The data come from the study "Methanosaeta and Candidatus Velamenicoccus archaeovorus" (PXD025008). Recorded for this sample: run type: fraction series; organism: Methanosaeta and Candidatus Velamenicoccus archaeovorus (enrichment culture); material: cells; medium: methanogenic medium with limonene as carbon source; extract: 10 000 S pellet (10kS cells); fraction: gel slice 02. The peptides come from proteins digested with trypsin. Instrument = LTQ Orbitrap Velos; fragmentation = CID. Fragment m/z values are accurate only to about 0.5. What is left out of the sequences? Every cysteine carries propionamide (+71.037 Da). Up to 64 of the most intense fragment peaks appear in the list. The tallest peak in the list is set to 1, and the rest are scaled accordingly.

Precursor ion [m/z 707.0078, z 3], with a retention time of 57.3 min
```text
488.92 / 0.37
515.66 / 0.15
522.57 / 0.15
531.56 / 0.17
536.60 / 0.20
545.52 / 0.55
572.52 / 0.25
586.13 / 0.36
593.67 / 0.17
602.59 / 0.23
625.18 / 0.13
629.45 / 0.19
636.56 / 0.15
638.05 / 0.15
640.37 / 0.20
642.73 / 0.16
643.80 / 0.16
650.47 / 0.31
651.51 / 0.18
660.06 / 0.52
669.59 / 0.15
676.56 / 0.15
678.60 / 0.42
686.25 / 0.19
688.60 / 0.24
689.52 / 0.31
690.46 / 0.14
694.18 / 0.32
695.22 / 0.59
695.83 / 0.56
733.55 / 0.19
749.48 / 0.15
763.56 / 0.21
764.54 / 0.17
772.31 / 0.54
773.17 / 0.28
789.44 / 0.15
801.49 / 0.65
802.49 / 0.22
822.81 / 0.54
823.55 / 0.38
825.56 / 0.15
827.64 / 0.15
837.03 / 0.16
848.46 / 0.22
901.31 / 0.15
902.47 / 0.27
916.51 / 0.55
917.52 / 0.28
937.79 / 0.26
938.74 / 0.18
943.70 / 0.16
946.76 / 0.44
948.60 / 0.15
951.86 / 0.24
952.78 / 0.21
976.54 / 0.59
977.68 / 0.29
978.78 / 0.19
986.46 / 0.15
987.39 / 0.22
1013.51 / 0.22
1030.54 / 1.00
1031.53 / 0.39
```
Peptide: NIKETFDQLNDGDYFTAK
Confidence: 0.90
Alternatives: none
Modifications: none; Molecular formula: C94H139N23O33; Precursor mass error: +5.2 ppm; Matched intensity: 44%; Bond coverage: 10 of 17; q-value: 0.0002; Order not shown by the fragments: N1-I2, K3-F6, F15-K18
Interpreted peaks: b8++ at 488.92; b9++ at 545.52; y10++ at 572.52; b10++ at 602.59; y5 at 629.45; y11++ at 636.56; b11++ at 660.06; b12++ at 688.60; y12++ at 694.18; b6 at 733.55; y7 at 801.49; y7 isotope at 802.49; b14++ at 827.64; b7 at 848.46; y8 at 916.51; y8 isotope at 917.52; y16++ at 946.76; a8 at 948.60; b8 at 976.54; b8 isotope at 977.68; y9 at 1030.54; y9 isotope at 1031.53